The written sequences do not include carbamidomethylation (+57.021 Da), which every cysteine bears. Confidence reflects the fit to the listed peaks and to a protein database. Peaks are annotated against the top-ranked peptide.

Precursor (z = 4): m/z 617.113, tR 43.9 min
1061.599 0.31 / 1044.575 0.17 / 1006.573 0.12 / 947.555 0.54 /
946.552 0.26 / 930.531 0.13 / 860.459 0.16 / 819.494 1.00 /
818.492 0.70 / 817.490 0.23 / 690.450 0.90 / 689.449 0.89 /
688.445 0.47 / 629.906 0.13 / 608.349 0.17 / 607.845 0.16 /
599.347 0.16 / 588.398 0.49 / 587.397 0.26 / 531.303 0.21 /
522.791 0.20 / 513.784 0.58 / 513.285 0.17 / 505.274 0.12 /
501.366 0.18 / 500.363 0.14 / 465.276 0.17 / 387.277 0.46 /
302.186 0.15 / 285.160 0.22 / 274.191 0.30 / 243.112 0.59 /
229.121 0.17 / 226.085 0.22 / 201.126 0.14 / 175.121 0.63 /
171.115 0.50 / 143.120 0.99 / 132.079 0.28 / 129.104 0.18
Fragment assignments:
a_2	143.120
b_2	171.115
b_14²⁺	688.445
y_8	860.459
b_13-H2O²⁺	629.906
Best hit: IGKKPITIPAGVTVTENGNDITVK
P(correct): 60%

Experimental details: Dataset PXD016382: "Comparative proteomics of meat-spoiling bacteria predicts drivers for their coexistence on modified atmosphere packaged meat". Sample details: material: bacterial cells; medium: meat simulation medium; time: exponential growth phase. Protease: trypsin. Fragment spectra were generated by HCD and measured on Q Exactive HF-X.